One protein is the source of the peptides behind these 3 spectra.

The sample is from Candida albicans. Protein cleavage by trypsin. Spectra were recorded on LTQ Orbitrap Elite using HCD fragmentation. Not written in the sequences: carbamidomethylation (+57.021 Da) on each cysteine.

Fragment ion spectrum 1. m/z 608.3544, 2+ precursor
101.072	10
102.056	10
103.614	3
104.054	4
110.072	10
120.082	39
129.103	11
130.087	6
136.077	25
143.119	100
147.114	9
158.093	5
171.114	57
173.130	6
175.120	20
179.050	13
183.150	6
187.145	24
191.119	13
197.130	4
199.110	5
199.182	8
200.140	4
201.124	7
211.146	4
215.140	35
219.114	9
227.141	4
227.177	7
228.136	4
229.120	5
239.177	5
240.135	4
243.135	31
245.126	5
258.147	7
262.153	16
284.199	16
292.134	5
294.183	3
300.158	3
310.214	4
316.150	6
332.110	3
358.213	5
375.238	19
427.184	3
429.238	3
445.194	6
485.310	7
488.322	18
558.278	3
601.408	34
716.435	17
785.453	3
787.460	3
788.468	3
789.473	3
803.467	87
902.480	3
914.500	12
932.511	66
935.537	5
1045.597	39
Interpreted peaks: 175.120 -> y1 | 262.153 -> y2 | 375.238 -> y3 | 488.322 -> y4 | 601.408 -> y5 | 716.435 -> y6 | 803.467 -> y7 | 932.511 -> y8 | 1045.597 -> y9 | 171.114 -> b2 | 284.199 -> b3 | 158.093 -> y1-NH3 | 245.126 -> y2-NH3 | 358.213 -> y3-NH3 | 785.453 -> y7-H2O | 914.500 -> y8-H2O | 143.119 -> a2 | 173.130 -> int LS-CO | 199.182 -> int IL-CO | 201.124 -> int LS | 215.140 -> int LE-CO | 227.177 -> int IL | 229.120 -> int DL | 243.135 -> int LE | 316.150 -> int SDL | 332.110 -> int ESD | 429.238 -> int SDLL | 445.194 -> int LESD | 102.056 -> immonium E
Candidate: GILESDLLLSR
P(correct): 99%
Alternative assignments: -

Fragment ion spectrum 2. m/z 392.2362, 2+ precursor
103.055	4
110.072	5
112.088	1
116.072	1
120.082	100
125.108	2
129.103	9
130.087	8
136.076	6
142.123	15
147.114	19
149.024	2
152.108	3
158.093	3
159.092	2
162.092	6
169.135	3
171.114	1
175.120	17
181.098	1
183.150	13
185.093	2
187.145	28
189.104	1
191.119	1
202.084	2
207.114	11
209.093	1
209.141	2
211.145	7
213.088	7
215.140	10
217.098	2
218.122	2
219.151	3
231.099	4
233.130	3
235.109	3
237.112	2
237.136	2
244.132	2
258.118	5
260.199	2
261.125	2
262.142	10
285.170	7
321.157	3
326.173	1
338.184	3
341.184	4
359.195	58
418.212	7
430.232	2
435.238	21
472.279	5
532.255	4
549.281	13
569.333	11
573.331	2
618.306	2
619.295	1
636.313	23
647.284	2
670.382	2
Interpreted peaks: 147.114 -> y1 | 262.142 -> y2 | 359.195 -> y3 | 472.279 -> y4 | 569.333 -> y5 | 285.170 -> y5^2+ | 670.382 -> y6 | 215.140 -> b2 | 129.103 -> y1-H2O | 130.087 -> y1-NH3 | 244.132 -> y2-H2O | 341.184 -> y3-H2O | 187.145 -> a2 | 326.173 -> int LPD
Candidate: ITPLPDK
P(correct): 99%
Alternative assignments: -

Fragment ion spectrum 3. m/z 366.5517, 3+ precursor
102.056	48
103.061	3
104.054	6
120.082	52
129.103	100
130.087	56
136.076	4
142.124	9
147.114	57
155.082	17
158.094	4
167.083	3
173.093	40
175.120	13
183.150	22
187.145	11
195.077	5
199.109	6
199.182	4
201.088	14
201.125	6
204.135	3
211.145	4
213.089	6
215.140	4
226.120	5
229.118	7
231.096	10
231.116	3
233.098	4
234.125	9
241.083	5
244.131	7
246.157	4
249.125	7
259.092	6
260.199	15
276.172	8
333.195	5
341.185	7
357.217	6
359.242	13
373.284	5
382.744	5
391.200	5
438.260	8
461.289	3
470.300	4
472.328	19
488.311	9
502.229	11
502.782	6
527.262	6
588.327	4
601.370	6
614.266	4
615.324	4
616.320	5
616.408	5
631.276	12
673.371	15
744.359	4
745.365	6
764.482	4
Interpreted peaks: 147.114 -> y1 | 333.195 -> y2 | 461.289 -> y3 | 673.371 -> y5 | 215.140 -> b2 | 129.103 -> y1-H2O | 130.087 -> y1-NH3 | 187.145 -> a2
Candidate: ITPLPDKWK
P(correct): 98%
Alternative assignments: -

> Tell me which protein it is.
Succinate dehydrogenase assembly factor 2, mitochondrial (CAALFM_C108690WA, A0A1D8PEE2).

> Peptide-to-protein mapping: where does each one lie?
GILESDLLLSR (65-75), ITPLPDK (113-119), ITPLPDKWK (113-121).

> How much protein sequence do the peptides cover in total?
Coverage = 20/155 residues = 13%.